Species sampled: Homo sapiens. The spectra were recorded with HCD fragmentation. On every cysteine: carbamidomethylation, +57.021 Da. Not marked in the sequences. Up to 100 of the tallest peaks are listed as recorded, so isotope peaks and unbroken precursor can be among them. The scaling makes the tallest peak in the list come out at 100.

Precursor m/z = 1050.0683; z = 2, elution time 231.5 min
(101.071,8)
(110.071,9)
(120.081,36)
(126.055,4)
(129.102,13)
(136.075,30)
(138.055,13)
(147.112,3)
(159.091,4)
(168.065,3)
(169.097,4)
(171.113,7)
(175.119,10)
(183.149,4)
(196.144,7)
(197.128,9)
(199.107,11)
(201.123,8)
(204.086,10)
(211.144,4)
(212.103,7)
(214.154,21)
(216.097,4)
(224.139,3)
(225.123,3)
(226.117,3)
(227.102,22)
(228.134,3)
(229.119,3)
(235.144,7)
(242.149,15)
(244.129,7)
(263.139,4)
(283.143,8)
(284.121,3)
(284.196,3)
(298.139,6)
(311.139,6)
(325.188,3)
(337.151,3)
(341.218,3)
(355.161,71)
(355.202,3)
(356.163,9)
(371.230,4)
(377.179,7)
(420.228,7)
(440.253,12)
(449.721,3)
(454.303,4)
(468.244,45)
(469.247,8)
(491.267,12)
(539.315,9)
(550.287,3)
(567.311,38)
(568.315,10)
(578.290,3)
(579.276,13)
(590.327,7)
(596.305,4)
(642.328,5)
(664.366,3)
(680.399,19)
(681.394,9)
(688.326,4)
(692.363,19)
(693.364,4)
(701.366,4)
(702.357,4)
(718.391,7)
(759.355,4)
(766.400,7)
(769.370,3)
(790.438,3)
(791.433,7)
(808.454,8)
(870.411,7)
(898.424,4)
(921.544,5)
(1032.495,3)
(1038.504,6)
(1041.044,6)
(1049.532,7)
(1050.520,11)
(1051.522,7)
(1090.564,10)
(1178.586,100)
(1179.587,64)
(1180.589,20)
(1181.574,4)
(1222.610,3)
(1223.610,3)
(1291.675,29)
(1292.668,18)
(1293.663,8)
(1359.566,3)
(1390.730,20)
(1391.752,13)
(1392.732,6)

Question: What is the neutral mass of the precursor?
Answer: 2098.122 Da, from (m/z − 1.00728) × 2.

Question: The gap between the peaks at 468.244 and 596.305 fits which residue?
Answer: The spacing of 128.061 matches glutamine (Q), whose residue mass is 128.059.

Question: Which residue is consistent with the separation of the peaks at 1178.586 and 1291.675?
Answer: The step is 113.089; leucine or isoleucine (L/I) has residue mass 113.084 and matches it.

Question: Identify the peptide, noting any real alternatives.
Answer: QLPEQIVIPFTDQVACLK
Match confidence: very strong, 99%

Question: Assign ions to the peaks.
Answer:
- y1, 147.112
- y3, 420.228
- y4, 491.267
- y5, 590.327
- y6, 718.391
- y10, 1178.586
- y11, 1291.675
- y12, 1390.730
- b2, 242.149
- b4, 468.244
- b5, 596.305
- b7, 808.454
- b8, 921.544
- y1-H2O, 129.102
- y6-NH3, 701.366
- b2-H2O, 224.139
- b2-NH3, 225.123
- b5-H2O, 578.290
- b5-NH3, 579.276
- b6-NH3, 692.363
- b7-H2O, 790.438
- b7-NH3, 791.433
- a1, 101.071
- a2, 214.154
- p-H2O++, 1041.044
- internal-VA, 171.113
- internal-LP-CO, 183.149
- internal-PE-CO, 199.107
- internal-LP, 211.144
- internal-PE, 227.102
- internal-QV, 228.134
- internal-PEQ-H2O, 337.151
- internal-QIV, 341.218
- internal-PEQ, 355.161
- internal-QIVI, 454.303
- internal-PEQIV, 567.311
- internal-PEQIVI, 680.399
- internal-PFTDQV, 688.326
- immonium F, 120.081
- internal-PEQ M+1, 356.163
- b4 M+1, 469.247
- internal-PEQIV M+1, 568.315
- b6-NH3 M+1, 693.364
- y10 M+1, 1179.587
- y10 M+2, 1180.589
- y11 M+1, 1292.668
- y11 M+2, 1293.663

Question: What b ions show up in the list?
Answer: b2, b4, b5, b7 and b8.

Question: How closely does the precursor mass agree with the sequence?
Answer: The error is +4.2 ppm, given a calculated m/z of 1050.0639.

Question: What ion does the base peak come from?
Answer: The signal at m/z 1178.586 corresponds to y10, namely the last 10 residues (PFTDQVACLK), charge 1+.